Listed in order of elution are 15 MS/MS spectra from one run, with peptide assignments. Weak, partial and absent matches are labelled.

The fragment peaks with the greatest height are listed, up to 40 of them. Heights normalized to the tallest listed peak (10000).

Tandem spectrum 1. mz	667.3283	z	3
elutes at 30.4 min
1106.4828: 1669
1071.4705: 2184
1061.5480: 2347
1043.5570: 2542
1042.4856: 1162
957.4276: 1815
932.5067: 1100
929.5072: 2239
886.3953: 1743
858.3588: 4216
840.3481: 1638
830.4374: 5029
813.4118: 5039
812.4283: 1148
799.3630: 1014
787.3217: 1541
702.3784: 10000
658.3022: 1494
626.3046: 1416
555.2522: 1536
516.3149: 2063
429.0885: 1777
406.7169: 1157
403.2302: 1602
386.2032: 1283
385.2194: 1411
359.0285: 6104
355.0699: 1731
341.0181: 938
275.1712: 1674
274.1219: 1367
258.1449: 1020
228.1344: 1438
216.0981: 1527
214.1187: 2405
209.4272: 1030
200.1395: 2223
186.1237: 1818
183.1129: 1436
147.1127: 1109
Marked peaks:
147.1127  y1
186.1237  internal-VN-28
200.1395  internal-VQ-28
214.1187  internal-VN
228.1344  internal-VQ
258.1449  y2-17
275.1712  y2
385.2194  y3-18
386.2032  y3-17
403.2302  y3
406.7169  y7-18(2+)
516.3149  y4
702.3784  y6
787.3217  b9
812.4283  y7-18
813.4118  y7-17
830.4374  y7
840.3481  b10-18
858.3588  b10
929.5072  y8
957.4276  b11
1043.5570  y9
1071.4705  b12
Peptide: ASN[Deamidated]QAGEAGAVNVQGEIQQK
ID confidence: 80%
Runners-up: ASNQ[Deamidated]AGEAGAVNVQGEIQQK (confidence 5%)
Protein match: Fructose-1,6-bisphosphatase class 1 2 (fbp2, P19911)

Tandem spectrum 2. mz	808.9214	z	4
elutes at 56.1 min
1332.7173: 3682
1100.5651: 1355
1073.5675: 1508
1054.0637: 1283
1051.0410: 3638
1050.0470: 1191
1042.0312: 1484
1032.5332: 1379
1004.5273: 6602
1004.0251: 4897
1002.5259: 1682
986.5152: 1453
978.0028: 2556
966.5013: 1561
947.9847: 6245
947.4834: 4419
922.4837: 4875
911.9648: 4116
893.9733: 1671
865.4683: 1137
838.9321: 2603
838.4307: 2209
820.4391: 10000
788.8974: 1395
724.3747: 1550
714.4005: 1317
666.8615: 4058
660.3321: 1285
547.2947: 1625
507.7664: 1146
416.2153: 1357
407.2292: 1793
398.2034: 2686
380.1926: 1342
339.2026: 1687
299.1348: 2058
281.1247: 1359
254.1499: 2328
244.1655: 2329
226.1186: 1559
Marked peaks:
226.1186  internal-PQ
244.1655  y2
254.1499  b3-18
339.2026  internal-PQL
547.2947  y15(3+)
660.3321  b6
714.4005  y13(2+)
820.4391  y15(2+)
865.4683  y8
893.9733  y16(2+)
922.4837  y17(2+)
978.0028  y18-17(2+)
986.5152  y18(2+)
1002.5259  y9
1032.5332  b10
1042.0312  y19-18(2+)
1051.0410  y19(2+)
1073.5675  y10
1100.5651  y20(2+)
Peptide: ISAYPQLSTAVEQGFPDLQIAHWAGVHAPK via the M+1 peak
ID confidence: 90%

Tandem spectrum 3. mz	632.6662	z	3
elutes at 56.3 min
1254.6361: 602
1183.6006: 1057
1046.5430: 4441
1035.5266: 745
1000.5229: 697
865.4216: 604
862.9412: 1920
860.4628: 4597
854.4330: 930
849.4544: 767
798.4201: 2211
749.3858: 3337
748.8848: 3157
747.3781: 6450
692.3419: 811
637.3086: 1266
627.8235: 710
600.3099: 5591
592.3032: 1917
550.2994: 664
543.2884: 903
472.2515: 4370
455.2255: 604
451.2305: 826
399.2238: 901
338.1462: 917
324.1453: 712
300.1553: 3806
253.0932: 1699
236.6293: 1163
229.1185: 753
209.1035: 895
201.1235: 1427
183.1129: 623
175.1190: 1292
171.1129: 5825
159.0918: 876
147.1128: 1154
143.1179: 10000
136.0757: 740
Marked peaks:
143.1179  a2
159.0918  imm W
171.1129  b2
175.1190  y1
201.1235  internal-EV-28
209.1035  internal-AH
229.1185  internal-EV
236.6293  y4(2+)
300.1553  b3
324.1453  internal-HW
338.1462  internal-EAH
399.2238  b4
451.2305  internal-IEAH
455.2255  y4-17
472.2515  y4
543.2884  y5
592.3032  y10(2+)
600.3099  y6
627.8235  y11(2+)
692.3419  y12(2+)
747.3781  y7
748.8848  y13(2+)
749.3858  y13(2+)+i
798.4201  y14(2+)
849.4544  b8
854.4330  y15-17(2+)
860.4628  y8
862.9412  y15(2+)
1035.5266  b9
1046.5430  y9
1183.6006  y10
1254.6361  y11
Peptide: GLEVIEAHWLFGAPAER via the M+1 peak
ID confidence: 99%
Protein match: 1-deoxy-D-xylulose 5-phosphate reductoisomerase (dxr, Q0KA22)

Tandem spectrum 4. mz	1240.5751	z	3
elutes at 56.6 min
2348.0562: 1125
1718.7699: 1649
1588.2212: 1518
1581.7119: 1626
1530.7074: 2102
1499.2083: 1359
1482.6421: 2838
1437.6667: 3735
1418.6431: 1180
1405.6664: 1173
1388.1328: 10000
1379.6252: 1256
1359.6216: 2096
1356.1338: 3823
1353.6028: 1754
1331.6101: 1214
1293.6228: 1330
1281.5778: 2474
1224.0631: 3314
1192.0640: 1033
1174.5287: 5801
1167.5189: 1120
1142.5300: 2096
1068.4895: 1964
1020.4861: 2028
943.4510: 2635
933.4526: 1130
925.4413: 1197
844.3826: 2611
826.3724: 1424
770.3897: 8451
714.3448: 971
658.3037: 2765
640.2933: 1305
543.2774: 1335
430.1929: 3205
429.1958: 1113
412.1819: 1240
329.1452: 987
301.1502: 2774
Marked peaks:
301.1502  b3
329.1452  internal-QAE
412.1819  b4-18
429.1958  internal-AELD
430.1929  b4
543.2774  b5
640.2933  b6-18
658.3037  b6
770.3897  y8
826.3724  b7-18
844.3826  b7
925.4413  b8-18
933.4526  y9
943.4510  b8
1020.4861  y10
1068.4895  y19(2+)
1142.5300  y21-64(2+)
1167.5189  y11
1174.5287  y21(2+)
1192.0640  y22-64(2+)
1224.0631  y22(2+)
1281.5778  y23(2+)
1353.6028  y12
1356.1338  y26-64(2+)
1359.6216  y25(2+)
1379.6252  y26-17(2+)
1388.1328  y26(2+)
1405.6664  y27-64(2+)
1418.6431  y13-64
1437.6667  y27(2+)
1482.6421  y13
1530.7074  y28(2+)
1581.7119  y14
1588.2212  y29(2+)
1718.7699  y15
2348.0562  y21
Peptide: TQAELDWVGGVDVPDAQFAHVEWM[Oxidation]SYPGGAQNAR via the M+2 peak
ID confidence: 99%
Protein match: Rhodanese-like domain-containing protein (H16_A2336, Q0K989)

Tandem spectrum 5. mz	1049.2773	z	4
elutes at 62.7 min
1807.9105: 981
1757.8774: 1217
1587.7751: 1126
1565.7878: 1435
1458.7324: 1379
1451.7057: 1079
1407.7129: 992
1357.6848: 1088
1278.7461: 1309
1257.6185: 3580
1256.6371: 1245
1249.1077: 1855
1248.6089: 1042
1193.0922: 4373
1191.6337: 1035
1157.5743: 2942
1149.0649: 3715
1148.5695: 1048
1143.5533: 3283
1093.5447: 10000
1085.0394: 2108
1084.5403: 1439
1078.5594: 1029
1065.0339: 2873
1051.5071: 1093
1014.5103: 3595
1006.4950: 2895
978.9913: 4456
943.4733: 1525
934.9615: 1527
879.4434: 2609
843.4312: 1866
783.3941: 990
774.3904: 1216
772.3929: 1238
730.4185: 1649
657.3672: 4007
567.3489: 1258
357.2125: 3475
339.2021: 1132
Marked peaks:
339.2021  b3-18
357.2125  b3
567.3489  b5
657.3672  y6
730.4185  b6
772.3929  y7
774.3904  b15-18(2+)
783.3941  b15(2+)
843.4312  y8
879.4434  y16(2+)
934.9615  y17-17(2+)
943.4733  y17(2+)
978.9913  y18(2+)
1006.4950  y9
1014.5103  y19(2+)
1065.0339  y20(2+)
1078.5594  b10
1084.5403  y21-18(2+)
1085.0394  y21-17(2+)
1093.5447  y21(2+)
1143.5533  y10
1148.5695  y22-18(2+)
1149.0649  y22-17(2+)
1157.5743  y22(2+)
1191.6337  b11
1193.0922  y23(2+)
1248.6089  y24-18(2+)
1249.1077  y24-17(2+)
1256.6371  y11
1257.6185  y24(2+)
1357.6848  y12
1407.7129  b13
1458.7324  y13
1565.7878  b15
1587.7751  y14
1757.8774  y16
1807.9105  b17
Peptide: DKIPLYGSGFLTDGTLEAQGTAAQGLETTLHYADGLTNPR via the M+2 peak
ID confidence: 99%
Protein match: ABC transporter permease (H16_A1414, Q0KBS2)

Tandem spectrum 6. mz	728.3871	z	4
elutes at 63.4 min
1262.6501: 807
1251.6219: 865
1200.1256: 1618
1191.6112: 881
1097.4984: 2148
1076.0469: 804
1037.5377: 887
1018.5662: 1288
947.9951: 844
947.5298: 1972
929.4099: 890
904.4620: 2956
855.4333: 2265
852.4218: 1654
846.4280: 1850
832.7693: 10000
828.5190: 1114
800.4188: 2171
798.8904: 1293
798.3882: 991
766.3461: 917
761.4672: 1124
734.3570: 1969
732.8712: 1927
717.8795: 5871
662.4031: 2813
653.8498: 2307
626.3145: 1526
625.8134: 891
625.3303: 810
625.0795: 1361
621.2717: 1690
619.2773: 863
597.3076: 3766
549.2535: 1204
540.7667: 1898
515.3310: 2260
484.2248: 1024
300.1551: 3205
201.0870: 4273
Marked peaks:
201.0870  b2
300.1551  b3
800.4188  y20(3+)
832.7693  y21(3+)
1037.5377  y17(2+)
1191.6112  y20-17(2+)
1200.1256  y20(2+)
Peptide: AEVLPPDIIDC[Carbamidomethyl]KLELLGEC[Carbamidomethyl]LDALRR via the M+2 peak
ID confidence: 85%
Protein match: ATP-dependent protease (H16_A0380, Q0KEP1)

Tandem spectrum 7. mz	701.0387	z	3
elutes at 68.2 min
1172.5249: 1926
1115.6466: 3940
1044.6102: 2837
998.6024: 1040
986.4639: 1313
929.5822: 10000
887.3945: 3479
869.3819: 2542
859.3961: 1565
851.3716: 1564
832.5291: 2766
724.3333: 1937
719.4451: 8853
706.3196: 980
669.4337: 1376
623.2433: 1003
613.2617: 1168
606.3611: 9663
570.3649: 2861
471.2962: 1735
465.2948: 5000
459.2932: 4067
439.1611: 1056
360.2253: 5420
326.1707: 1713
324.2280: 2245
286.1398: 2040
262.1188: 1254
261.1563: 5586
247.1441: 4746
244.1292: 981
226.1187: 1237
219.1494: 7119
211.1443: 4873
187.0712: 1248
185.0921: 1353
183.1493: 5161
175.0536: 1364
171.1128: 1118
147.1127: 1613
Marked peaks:
147.1127  y1
171.1128  internal-VA
183.1493  internal-PL-28
187.0712  internal-AD
211.1443  internal-PL
219.1494  a2
244.1292  y2-17
247.1441  b2
261.1563  y2
286.1398  internal-VAD
324.2280  internal-PLI
326.1707  internal-DPL
360.2253  y3
439.1611  internal-W[Dioxidation]GY
459.2932  y4
465.2948  y8(2+)
471.2962  internal-PLIF
570.3649  internal-PLIFV
606.3611  y5
669.4337  internal-PLIFVV
706.3196  b6-18
719.4451  y6
724.3333  b6
832.5291  y7
859.3961  a7
869.3819  b7-18
887.3945  b7
929.5822  y8
986.4639  b8
1044.6102  y9
1115.6466  y10
1172.5249  b10
Peptide: FVTTW[Dioxidation]GYVADPLIFVVNK
ID confidence: 85%
Protein match: DctP family TRAP transporter solute-binding subunit (H16_A1328, Q0KC03)

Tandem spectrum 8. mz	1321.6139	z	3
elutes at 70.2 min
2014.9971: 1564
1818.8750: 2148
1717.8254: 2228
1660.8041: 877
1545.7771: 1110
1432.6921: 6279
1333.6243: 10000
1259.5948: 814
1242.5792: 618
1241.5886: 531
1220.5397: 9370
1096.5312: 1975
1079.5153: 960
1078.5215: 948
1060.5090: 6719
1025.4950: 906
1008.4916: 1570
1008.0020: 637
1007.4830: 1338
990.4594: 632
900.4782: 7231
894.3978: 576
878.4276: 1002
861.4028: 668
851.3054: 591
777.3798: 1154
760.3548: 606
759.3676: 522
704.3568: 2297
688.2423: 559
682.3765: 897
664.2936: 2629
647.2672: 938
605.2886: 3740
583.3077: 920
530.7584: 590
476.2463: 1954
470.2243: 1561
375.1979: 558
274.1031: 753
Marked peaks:
274.1031  internal-TGD
375.1979  y3
470.2243  internal-PVTGD
476.2463  y4
530.7584  y9(2+)
583.3077  internal-PVTGDI
605.2886  y5
647.2672  b6-17
664.2936  b6
704.3568  y6
759.3676  b7-18
760.3548  b7-17
777.3798  b7
861.4028  b8-17
878.4276  b8
900.4782  y8
1007.4830  b9-18
1008.0020  y18(2+)
1008.4916  b9-18+i
1025.4950  b9
1060.5090  y9
1078.5215  b10-18
1079.5153  b10-18+i
1096.5312  b10
1220.5397  y10
1241.5886  b11-18
1242.5792  b11-17
1259.5948  b11
1333.6243  y11
1432.6921  y12
1545.7771  y13
1660.8041  y14
1717.8254  y15
1818.8750  y16
2014.9971  y18
Peptide: DYATNVLTFAYAENEEDPVTGDIVLC[Carbamidomethyl]C[Carbamidomethyl]PVVETEAR via the M+2 peak
ID confidence: 98%
Protein match: Endoribonuclease YbeY (ybeY, Q0KE95)

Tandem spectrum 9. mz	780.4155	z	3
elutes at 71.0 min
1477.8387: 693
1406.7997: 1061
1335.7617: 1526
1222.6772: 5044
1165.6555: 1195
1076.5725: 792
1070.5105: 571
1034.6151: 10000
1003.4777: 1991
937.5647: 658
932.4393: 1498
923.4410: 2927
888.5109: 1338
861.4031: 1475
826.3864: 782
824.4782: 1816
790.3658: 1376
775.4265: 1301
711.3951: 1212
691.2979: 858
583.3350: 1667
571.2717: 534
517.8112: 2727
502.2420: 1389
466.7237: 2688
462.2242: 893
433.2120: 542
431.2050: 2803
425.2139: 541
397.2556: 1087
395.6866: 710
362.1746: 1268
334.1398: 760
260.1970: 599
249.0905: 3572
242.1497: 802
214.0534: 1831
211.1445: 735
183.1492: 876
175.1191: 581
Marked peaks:
183.1492  internal-PL-28
211.1445  internal-PL
242.1497  internal-LQ
249.0905  b2
260.1970  y2
362.1746  b3
397.2556  y3
433.2120  b4
517.8112  y8(2+)
583.3350  y4
691.2979  b6
711.3951  y5
775.4265  internal-PLLQWH
790.3658  b7
824.4782  y6
861.4031  b8
932.4393  b9
937.5647  y7
1003.4777  b10
1034.6151  y8
1165.6555  y9
1222.6772  y10
1335.7617  y11
1406.7997  y12
1477.8387  y13
Peptide: TM[Oxidation]LAEEVAAALGMPLLQWHIK via the M+1 peak
ID confidence: 99%
Protein match: MoxR family ATPase (H16_A1118, Q0KCL2)

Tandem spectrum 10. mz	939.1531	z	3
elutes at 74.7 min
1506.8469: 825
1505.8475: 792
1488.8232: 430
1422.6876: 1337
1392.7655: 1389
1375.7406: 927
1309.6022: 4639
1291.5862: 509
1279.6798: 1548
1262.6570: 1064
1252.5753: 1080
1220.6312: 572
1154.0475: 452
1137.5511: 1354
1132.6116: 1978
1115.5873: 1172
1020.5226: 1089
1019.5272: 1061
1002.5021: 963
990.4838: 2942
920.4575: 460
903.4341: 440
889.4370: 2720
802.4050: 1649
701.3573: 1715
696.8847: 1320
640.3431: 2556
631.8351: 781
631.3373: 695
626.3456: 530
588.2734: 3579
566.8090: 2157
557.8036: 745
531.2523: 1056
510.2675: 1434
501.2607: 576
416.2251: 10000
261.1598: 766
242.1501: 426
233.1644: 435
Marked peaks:
233.1644  internal-IF-28
242.1501  b2
261.1598  internal-IF
416.2251  y4
501.2607  b9-18(2+)
510.2675  b9(2+)
531.2523  y5
557.8036  b10-18(2+)
566.8090  b10(2+)
588.2734  y6
631.3373  b11-18(2+)
631.8351  b11-17(2+)
640.3431  b11(2+)
696.8847  b12(2+)
701.3573  y7
802.4050  y8
889.4370  y9
903.4341  b8-17
920.4575  b8
990.4838  y10
1002.5021  b9-17
1019.5272  b9
1020.5226  b9+i
1115.5873  b10-17
1132.6116  b10
1137.5511  y11
1252.5753  y12
1262.6570  b11-17
1279.6798  b11
1291.5862  y13-18
1309.6022  y13
1375.7406  b12-17
1392.7655  b12
1422.6876  y14
1488.8232  b13-17
1505.8475  b13
1506.8469  b13+i
Peptide: QLQDLGHQVIFLIGDFTSTIGDPSGR via the M+1 peak
ID confidence: 99%
Protein match: Tyrosine--tRNA ligase (tyrS, Q0KED1)

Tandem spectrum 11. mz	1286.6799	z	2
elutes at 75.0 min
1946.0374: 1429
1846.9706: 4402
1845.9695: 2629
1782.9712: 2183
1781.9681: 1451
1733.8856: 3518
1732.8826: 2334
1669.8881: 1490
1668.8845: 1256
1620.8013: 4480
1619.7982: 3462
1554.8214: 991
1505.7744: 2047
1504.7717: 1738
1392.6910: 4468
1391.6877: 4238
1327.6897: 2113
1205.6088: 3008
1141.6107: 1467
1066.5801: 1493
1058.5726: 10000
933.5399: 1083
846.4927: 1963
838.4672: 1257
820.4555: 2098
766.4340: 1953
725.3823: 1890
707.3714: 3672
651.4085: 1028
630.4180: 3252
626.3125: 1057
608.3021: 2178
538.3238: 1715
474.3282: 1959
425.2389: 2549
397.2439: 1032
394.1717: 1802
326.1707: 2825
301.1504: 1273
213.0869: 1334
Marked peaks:
213.0869  internal-PD
301.1504  b4
326.1707  internal-PDL
425.2389  internal-PDLV
474.3282  y4
538.3238  internal-PDLVL
608.3021  b7-18
626.3125  b7
630.4180  y6
651.4085  internal-PDLVLL
707.3714  b8-18
725.3823  b8
820.4555  b9-18
838.4672  b9
846.4927  y8
933.5399  b10-18
1058.5726  y10
1066.5801  b11
1141.6107  y11-64
1205.6088  y11
1327.6897  y12-64
1391.6877  y12
1392.6910  y12+i
1504.7717  y13
1505.7744  y13+i
1619.7982  y14
1620.8013  y14+i
1668.8845  y15-64
1669.8881  y15-64+i
1732.8826  y15
1733.8856  y15+i
1781.9681  y16-64
1782.9712  y16-64+i
1845.9695  y16
1846.9706  y16+i
Peptide: AAGTPDLVLLDIWM[Oxidation]PDTDGVTLLK via the M+2 peak
ID confidence: 99%
Protein match: Response regulator (ntrX, Q0K5H1)

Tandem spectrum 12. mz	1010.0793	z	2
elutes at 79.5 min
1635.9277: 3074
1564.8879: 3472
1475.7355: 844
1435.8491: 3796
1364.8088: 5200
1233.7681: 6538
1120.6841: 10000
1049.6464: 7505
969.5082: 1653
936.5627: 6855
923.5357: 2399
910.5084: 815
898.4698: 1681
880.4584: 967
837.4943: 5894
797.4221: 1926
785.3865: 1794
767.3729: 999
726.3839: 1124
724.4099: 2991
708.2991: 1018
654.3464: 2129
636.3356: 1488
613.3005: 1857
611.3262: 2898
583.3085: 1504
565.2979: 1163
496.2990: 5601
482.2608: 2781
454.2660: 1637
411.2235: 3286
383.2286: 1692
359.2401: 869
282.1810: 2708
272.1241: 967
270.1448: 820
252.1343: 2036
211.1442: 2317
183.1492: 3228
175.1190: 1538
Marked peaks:
175.1190  y1
183.1492  internal-PI-28
211.1442  internal-PI
252.1343  b3-18
270.1448  b3
272.1241  internal-AEA
282.1810  internal-PIA
359.2401  y3
383.2286  b4
411.2235  internal-PIAE
454.2660  b5
482.2608  internal-PIAEA
496.2990  y4
565.2979  b6-18
583.3085  b6
611.3262  y5
613.3005  internal-PIAEAM
636.3356  b7-18
654.3464  b7
724.4099  y6
767.3729  b8-18
785.3865  b8
837.4943  y7
880.4584  b9-18
898.4698  b9
923.5357  y17(2+)
936.5627  y8
969.5082  b10
1049.6464  y9
1120.6841  y10
1233.7681  y11
1364.8088  y12
1435.8491  y13
1564.8879  y14
1635.9277  y15
Peptide: ATPIAEAMLALVLIDHALR via the M+1 peak
ID confidence: 99%
Protein match: Chorismate synthase (aroC, Q0KC14)

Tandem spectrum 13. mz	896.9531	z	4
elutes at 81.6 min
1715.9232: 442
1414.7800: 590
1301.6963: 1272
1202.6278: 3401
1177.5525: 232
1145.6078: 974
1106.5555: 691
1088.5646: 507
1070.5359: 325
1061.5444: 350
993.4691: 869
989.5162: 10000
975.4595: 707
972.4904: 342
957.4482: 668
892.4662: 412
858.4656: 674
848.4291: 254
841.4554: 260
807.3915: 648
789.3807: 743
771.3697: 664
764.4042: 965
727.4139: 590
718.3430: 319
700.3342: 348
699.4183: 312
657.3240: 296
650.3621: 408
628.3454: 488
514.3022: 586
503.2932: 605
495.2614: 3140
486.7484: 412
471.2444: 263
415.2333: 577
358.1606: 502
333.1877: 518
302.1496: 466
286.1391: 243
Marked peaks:
286.1391  b3-18
302.1496  internal-PGF
333.1877  y3
358.1606  internal-LED
415.2333  internal-PGFL
471.2444  internal-ILED
486.7484  y9-17(2+)
495.2614  y9(2+)
503.2932  y5
514.3022  internal-PGFLV
650.3621  y6
718.3430  b7-18
764.4042  y7
789.3807  b8-18
807.3915  b8
858.4656  y17(2+)
892.4662  y8
972.4904  y9-17
975.4595  b9-18
989.5162  y9
993.4691  b9
1106.5555  b10
1145.6078  y11
1202.6278  y12
1301.6963  y13
1414.7800  y14
1715.9232  y17
Peptide: TTTTSMLAWILEDAGYNPGFLVGGVPQNFGISAR via the M+1 peak
ID confidence: 90%
Protein match: UDP-N-acetylmuramate--L-alanyl-gamma-D-glutamyl-meso-2,6-diaminoheptandioate ligase (murC1, Q0K6X9)

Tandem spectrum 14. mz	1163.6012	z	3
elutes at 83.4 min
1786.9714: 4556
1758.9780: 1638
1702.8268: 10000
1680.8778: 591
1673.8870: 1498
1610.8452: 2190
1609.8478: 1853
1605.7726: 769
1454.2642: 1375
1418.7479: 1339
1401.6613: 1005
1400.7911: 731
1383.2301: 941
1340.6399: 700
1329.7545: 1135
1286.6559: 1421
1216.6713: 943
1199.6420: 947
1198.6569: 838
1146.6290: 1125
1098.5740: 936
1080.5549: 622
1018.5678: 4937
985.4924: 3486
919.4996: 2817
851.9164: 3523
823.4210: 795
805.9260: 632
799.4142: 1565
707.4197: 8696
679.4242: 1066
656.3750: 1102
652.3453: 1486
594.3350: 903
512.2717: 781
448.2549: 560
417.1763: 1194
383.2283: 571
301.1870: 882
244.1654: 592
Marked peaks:
805.9260  y15(2+)
1146.6290  y22(2+)
1383.2301  y26(2+)
1418.7479  y27(2+)
1454.2642  y28(2+)
1610.8452  y15
Peptide: MSTFLAAC[Carbamidomethyl]EALGLEVVLAPQHLAADVN[Deamidated]AFIASR via the M+2 peak
ID confidence: 40%
Runners-up: MSTFLAAC[Carbamidomethyl]EALGLEVVLAPQ[Deamidated]HLAADVNAFIASR via the M+2 peak (confidence 15%)

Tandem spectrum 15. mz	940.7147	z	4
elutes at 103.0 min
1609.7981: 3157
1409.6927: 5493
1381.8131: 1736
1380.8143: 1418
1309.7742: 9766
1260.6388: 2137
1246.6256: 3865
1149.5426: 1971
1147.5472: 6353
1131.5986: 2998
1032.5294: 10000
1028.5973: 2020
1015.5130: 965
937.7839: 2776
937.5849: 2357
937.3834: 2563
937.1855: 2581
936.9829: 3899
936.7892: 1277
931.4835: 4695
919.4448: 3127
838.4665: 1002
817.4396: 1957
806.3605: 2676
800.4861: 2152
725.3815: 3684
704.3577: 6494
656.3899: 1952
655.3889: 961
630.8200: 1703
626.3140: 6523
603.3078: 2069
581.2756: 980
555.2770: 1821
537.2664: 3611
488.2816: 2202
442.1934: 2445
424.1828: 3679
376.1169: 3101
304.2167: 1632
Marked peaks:
376.1169  internal-MED
488.2816  y4
603.3078  y5
704.3577  y6
806.3605  b7
817.4396  y7
919.4448  b8
931.4835  y8
1015.5130  y9-17
1032.5294  b9
1131.5986  y10
1147.5472  b10
1246.6256  y11
1260.6388  b11
1409.6927  y12
1609.7981  y14
Peptide: LITTM[Oxidation]DDILDLMEDVAETISLYDVTNLTDEALR via the M+2 peak
ID confidence: 90%
Protein match: DUF47 domain-containing protein (H16_A2274, Q0K9F0)

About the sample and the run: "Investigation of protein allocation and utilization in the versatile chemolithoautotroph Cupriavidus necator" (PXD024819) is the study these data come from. Biological source: Cupriavidus necator H16. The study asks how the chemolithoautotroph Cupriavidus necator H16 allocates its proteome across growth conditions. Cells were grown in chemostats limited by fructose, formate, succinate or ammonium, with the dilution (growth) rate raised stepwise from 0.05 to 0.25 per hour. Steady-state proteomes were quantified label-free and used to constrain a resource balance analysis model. Experimental condition: strain: H16 (DSM 428); genome: GCA_000009285.2; material: whole cells; setting: chemostat steady state; medium: minimal medium, ammonium limitation (fructose carbon source); dilution rate: 0.20 per hour. The peptides result from digestion with trypsin. Fragment spectra were generated by HCD and measured on Q Exactive HF.